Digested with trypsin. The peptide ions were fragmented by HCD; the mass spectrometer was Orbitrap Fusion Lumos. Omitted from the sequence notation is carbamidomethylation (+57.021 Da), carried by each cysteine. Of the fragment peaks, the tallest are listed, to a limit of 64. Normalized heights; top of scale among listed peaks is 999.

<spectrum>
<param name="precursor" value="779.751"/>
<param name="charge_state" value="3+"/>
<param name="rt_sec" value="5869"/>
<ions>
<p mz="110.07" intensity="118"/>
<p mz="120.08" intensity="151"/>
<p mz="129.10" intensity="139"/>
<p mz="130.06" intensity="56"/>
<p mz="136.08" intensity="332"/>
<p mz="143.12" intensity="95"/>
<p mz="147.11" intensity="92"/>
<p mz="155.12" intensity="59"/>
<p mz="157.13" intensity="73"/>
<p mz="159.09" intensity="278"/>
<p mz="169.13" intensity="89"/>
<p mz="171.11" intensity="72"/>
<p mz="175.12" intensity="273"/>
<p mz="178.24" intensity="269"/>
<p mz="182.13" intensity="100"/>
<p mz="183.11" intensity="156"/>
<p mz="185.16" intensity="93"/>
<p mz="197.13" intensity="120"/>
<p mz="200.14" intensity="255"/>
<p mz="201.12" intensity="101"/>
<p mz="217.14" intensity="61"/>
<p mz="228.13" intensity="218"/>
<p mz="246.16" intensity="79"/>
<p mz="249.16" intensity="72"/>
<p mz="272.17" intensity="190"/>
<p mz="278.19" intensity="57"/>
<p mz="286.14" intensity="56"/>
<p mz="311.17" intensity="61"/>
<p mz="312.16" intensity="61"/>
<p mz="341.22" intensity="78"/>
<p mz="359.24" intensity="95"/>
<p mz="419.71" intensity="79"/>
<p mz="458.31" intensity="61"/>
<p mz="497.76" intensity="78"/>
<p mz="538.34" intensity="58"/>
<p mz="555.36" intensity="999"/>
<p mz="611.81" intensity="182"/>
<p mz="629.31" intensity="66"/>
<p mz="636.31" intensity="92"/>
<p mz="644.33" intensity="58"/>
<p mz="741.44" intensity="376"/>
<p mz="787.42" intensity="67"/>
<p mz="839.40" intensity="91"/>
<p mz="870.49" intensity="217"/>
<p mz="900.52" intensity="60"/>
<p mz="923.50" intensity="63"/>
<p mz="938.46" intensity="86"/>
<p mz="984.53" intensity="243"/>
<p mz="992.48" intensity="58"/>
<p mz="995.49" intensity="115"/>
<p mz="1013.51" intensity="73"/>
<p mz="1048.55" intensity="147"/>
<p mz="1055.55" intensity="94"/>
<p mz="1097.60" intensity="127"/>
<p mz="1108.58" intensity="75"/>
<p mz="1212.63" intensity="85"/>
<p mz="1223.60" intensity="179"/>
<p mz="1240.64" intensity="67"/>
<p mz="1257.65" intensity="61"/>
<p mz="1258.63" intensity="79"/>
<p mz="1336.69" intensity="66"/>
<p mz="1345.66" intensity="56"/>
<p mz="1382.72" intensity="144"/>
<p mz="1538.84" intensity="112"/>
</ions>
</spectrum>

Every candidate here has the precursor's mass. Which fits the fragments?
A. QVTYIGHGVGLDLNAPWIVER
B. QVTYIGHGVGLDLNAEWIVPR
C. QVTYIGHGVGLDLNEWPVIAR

C, peptide QVTYIGHGVGLDLNEWPVIAR. Matching b and y ions: 11 for A, 12 for B and 16 for C.

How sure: 0.99
Peaks accounted for: 555.36 -> y5, 741.44 -> y6, 136.08 -> Y immonium, 159.09 -> W immonium, 175.12 -> y1, 200.14 -> a2, 984.53 -> y8, 228.13 -> b2, 870.49 -> y7, 611.81 -> b12-H2O^2, 1223.60 -> b12-NH3, 183.11 -> internal VT-H2O, 1097.60 -> y9, 197.13 -> internal PV, 110.07 -> H immonium, 995.49 -> b10-NH3, 1538.84 -> y14, 201.12 -> internal VT, 359.24 -> y3, 143.12 -> internal IG-CO, 1055.55 -> y19^2, 839.40 -> b8-NH3, 169.13 -> internal PV-CO, 938.46 -> b9-NH3, 1212.63 -> y10, 246.16 -> y2, 419.71 -> b8-H2O^2, 497.76 -> b10-H2O^2, 1108.58 -> b11-NH3, 171.11 -> internal IG, 1240.64 -> b12, 1336.69 -> b13-NH3, 923.50 -> y17^2, 312.16 -> b3-NH3, 458.31 -> y4, 311.17 -> b3-H2O, 644.33 -> b6-H2O, 538.34 -> y5-NH3, 278.19 -> y5^2, 286.14 -> internal GLD